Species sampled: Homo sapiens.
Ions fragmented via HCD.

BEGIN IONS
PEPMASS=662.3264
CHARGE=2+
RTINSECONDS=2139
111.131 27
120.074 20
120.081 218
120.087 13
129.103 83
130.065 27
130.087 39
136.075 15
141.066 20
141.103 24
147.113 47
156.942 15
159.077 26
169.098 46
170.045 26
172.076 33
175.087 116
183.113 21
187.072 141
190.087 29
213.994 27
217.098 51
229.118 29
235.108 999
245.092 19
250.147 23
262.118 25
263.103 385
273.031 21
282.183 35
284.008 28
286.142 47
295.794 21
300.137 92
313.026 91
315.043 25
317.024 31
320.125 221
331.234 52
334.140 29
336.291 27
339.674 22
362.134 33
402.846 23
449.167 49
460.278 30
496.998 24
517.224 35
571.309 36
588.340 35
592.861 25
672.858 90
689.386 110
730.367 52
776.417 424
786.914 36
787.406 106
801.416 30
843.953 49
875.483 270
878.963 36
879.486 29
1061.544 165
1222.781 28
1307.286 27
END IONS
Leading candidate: DFGEVSTQEALK - 99%
Modifications: none; Elemental formula: C57H90N14O22; Monoisotopic mass: 1322.6354 Da; Precursor mass error: +2.1 ppm; Protein match: Abasic site processing protein HMCES (HMCES, Q96FZ2); Organism: Homo sapiens; Precursor neutral mass: 1322.638 Da
Fragment matches:
- immonium F, 120.081
- y1-H2O, 129.103
- y1-NH3, 130.087
- y1, 147.113
- int. GE-CO, 159.077
- int. GE, 187.072
- int. EV, 229.118
- a2, 235.108
- b2-H2O, 245.092
- b2, 263.103
- int. GEV, 286.142
- b3, 320.125
- y3, 331.234
- int. FGE, 334.140
- b4, 449.167
- y4, 460.278
- y5-NH3, 571.309
- y5, 588.340
- y6, 689.386
- y7, 776.417
- y8, 875.483
- y10, 1061.544